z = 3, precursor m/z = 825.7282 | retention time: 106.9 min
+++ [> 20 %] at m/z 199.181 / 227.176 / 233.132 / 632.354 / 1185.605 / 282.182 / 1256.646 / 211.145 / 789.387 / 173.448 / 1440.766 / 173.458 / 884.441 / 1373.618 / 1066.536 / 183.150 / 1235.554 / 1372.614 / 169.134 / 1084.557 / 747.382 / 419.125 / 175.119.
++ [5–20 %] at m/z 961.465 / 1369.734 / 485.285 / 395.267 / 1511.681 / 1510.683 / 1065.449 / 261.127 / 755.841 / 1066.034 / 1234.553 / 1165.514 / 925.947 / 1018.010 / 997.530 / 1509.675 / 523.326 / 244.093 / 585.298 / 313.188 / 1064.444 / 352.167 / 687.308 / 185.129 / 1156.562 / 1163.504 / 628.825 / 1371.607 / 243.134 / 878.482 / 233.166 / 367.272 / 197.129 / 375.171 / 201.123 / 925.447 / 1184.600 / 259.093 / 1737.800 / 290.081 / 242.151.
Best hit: M[Oxidation]INEC[Carbamidomethyl]EEIALATSIHDFPNVR 99%
Modified residues: oxidation on M1 and carbamidomethylation on C5; Formula: C105H167N29O36S2; Calculated mass: 2474.1570 Da; Precursor mass error: +2.3 ppm; Share of listed intensity explained: 36%; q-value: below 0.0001; From protein: Pyridoxamine 5'-phosphate oxidase family protein (pdxH, D5RES8); Position in protein: 10-30; Species: Fusobacterium nucleatum; Observed mass: 2474.163 Da; Order taken from the database: M1-I2, E4-I8, P18-V20
Assigned peaks:
175.12 → y1 +R
485.29 → y4 +PNV
632.35 → y5 +F
747.38 → y6 +D
884.44 → y7 +H
997.53 → y8 +I
1084.56 → y9 +S
1185.61 → y10 +T
1256.65 → y11 +A
628.83 → y11²⁺
1369.73 → y12 +L
1440.77 → y13 +A
261.13 → b2 +M[Oxidation]I
375.17 → b3 +N
197.13 → b2-CH4SO
1373.62 → b12-H2O
233.13 → a2
419.13 → internal EC[Carbamidomethyl]E

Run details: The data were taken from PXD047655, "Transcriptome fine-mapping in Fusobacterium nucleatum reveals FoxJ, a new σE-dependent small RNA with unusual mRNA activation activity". Organism(s): Fusobacterium nucleatum subsp. nucleatum ATCC 23726. Conditions of this sample: strain: ATCC 23726; material: cells; genome: NZ_CP028109.1. Cleavage enzyme: trypsin. Acquisition details: instrument Orbitrap Fusion, fragmentation HCD.